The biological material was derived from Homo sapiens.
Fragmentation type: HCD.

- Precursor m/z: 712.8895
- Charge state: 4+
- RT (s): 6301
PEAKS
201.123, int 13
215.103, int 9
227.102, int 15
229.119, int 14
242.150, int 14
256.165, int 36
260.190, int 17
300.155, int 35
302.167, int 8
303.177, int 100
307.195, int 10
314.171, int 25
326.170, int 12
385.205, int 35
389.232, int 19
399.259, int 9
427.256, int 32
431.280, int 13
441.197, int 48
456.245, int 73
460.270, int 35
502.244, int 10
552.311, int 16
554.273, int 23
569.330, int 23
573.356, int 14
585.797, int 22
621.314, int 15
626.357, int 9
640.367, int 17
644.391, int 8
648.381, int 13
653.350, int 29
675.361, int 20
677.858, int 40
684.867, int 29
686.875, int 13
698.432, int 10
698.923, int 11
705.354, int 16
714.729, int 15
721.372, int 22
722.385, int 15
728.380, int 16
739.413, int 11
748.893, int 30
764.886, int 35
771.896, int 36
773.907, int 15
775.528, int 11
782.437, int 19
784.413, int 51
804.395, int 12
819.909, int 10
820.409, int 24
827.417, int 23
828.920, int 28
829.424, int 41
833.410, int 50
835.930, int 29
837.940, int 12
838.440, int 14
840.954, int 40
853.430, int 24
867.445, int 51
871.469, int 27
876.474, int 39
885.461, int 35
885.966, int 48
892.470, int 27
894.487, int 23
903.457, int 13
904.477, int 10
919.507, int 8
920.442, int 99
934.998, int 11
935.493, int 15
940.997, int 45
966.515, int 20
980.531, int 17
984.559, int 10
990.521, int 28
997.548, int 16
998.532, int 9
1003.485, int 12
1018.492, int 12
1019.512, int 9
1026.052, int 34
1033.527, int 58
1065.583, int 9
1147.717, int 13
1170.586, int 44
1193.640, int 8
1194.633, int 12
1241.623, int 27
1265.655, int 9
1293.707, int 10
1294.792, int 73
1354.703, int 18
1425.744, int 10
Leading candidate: KLIEEKGAVEALAAALAHISGATSVDQR
Probability: 0.90
Molecular formula: C123H210N36O41; Mass error: -5.8 ppm; Protein's organism: Homo sapiens; Order not shown by the fragments: K1-G7, G21-A22, T23-D26, Q27-R28
Marked peaks:
| m/z | ion |
|---|---|
| 256.17 | int ALA |
| 300.16 | int AVE |
| 303.18 | y2 |
| 314.17 | int EAL |
| 385.21 | int EALA |
| 585.80 | y11++ |
| 621.31 | y12++ |
| 677.86 | y13++ |
| 705.35 | y6 |
| 739.41 | b15-NH3++ |
| 748.89 | y15++ |
| 784.41 | y16++ |
| 833.41 | y8 |
| 840.95 | y17++ |
| 876.47 | y18++ |
| 920.44 | y9 |
| 941.00 | y19++ |
| 990.52 | y20++ |
| 1026.05 | y21++ |
| 1033.53 | y10 |
| 1170.59 | y11 |
| 1241.62 | y12 |
| 1354.70 | y13 |
| 1425.74 | y14 |